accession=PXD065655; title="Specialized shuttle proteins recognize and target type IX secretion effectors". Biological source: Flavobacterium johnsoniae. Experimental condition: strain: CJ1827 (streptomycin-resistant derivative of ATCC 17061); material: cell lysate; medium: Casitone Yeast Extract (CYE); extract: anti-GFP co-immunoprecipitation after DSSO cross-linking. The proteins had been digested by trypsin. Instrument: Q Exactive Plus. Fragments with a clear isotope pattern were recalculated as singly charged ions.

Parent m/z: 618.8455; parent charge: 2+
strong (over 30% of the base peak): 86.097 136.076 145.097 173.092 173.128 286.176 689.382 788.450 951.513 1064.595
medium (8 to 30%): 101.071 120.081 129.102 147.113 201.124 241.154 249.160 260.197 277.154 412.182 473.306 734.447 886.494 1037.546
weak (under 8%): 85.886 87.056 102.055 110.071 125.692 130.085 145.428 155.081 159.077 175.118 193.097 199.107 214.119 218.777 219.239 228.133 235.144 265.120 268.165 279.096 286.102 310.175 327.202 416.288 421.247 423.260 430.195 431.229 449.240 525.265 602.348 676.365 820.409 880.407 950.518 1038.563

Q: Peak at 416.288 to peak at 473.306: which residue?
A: The two peaks differ by 57.018; this matches glycine (G), residue mass 57.021.

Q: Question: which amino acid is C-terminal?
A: That is lysine (K).

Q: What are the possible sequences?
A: TALYVSEGGVLK
Probability: 99%
Alternatives: -

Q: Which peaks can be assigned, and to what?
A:
| m/z | ion |
|---|---|
| 147.113 | y1 |
| 260.197 | y2 |
| 416.288 | y4 |
| 473.306 | y5 |
| 602.348 | y6 |
| 689.382 | y7 |
| 788.450 | y8 |
| 951.513 | y9 |
| 1064.595 | y10 |
| 173.092 | b2 |
| 286.176 | b3 |
| 449.240 | b4 |
| 129.102 | y1-H2O |
| 130.085 | y1-NH3 |
| 155.081 | b2-H2O |
| 268.165 | b3-H2O |
| 431.229 | b4-H2O |
| 145.097 | a2 |
| 421.247 | a4 |
| 214.119 | GGV internal |
| 249.160 | LY-CO internal |
| 277.154 | LY internal |
| 327.202 | GGVL internal |
| 86.097 | immonium L/I |
| 102.055 | immonium E |
| 136.076 | immonium Y |

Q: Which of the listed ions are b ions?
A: b2, b3 and b4.

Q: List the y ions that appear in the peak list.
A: y1, y2, y4, y5, y6, y7, y8, y9 and y10.

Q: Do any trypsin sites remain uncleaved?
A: There are none.